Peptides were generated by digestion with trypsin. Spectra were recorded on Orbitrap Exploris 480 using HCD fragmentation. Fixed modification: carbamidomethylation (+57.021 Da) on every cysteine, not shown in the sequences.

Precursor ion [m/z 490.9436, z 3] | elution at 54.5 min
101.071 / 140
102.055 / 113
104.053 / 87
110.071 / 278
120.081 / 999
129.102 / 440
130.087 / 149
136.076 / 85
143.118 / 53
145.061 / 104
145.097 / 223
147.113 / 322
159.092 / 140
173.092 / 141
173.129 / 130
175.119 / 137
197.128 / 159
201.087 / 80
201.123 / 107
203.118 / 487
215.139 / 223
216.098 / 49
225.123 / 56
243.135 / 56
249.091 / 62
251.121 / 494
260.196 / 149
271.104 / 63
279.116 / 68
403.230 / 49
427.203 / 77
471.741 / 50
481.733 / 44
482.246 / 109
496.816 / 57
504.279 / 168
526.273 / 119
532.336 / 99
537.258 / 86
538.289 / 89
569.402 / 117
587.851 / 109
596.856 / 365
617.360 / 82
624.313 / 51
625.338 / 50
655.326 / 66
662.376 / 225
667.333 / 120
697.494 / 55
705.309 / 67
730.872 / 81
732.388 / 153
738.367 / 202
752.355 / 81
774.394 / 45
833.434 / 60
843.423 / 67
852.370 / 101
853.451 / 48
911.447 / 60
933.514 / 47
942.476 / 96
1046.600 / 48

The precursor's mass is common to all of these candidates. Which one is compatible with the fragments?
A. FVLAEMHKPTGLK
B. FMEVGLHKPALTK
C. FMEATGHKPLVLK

C, that is, FMEATGHKPLVLK.

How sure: 99%
Peak labels:
m/z 147.113: y1
m/z 260.196: y2
m/z 569.402: y5
m/z 697.494: y6
m/z 496.816: y9²⁺
m/z 532.336: y10²⁺
m/z 596.856: y11²⁺
m/z 662.376: y12²⁺
m/z 279.116: b2
m/z 129.102: y1-H2O
m/z 130.087: y1-NH3
m/z 587.851: y11-H2O²⁺
m/z 251.121: a2
m/z 102.055: E immonium
m/z 104.053: M immonium
m/z 110.071: H immonium
m/z 120.081: F immonium